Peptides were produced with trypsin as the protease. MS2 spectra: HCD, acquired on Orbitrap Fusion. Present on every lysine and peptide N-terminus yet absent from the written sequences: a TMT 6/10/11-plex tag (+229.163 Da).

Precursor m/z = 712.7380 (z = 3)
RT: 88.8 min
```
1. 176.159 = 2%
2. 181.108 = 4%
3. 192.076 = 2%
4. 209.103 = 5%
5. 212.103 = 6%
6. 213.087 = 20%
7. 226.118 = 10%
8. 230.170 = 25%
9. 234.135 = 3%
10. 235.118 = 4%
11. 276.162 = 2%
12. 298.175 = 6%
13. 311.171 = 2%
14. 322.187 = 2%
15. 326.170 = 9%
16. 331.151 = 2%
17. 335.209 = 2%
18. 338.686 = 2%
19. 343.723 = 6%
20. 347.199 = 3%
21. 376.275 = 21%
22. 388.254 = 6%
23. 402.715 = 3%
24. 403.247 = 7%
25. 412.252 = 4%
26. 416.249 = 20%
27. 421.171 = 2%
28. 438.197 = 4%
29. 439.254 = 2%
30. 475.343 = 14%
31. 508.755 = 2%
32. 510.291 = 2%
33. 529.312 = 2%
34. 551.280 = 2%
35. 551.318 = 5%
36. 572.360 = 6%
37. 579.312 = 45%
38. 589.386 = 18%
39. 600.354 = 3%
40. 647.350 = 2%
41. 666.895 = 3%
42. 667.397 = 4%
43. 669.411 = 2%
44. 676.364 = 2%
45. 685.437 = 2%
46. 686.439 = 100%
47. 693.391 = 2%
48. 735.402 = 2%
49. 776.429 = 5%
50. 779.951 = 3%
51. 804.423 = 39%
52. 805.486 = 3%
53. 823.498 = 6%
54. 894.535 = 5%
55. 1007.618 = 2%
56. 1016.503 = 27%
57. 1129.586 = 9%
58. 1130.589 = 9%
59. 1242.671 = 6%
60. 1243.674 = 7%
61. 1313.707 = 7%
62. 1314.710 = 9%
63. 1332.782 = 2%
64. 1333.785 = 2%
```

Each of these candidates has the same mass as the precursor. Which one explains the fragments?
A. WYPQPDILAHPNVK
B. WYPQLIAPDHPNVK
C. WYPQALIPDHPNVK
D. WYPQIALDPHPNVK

Option A. Matched ions (b and y): 19 for A, 14 for B, 14 for C and 14 for D.

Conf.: 99%
Identified fragments:
376.275	y1
475.343	y2
589.386	y3
686.439	y4
343.723	y4++
823.498	y5
412.252	y5++
894.535	y6
1007.618	y7
1332.782	y10
666.895	y10++
416.249	b1
579.312	b2
676.364	b3
804.423	b4
1016.503	b6
1129.586	b7
1242.671	b8
1313.707	b9
572.360	y3-NH3
669.411	y4-NH3
335.209	y4-NH3++
439.254	y6-NH3++
388.254	a1
551.318	a2
776.429	a4
181.108	internal AH-CO
209.103	internal AH
212.103	internal PN
213.087	internal PD
226.118	internal PQ
235.118	internal HP
311.171	internal PNV
322.187	internal LAH
326.170	internal PDI
438.197	internal PQPD
510.291	internal PDILA
551.280	internal PQPDI
647.350	internal PDILAH
230.170	tag ion
667.397	y10++ iso1
1130.589	b7 iso1
1243.674	b8 iso1
1314.710	b9 iso1
1333.785	y10 iso1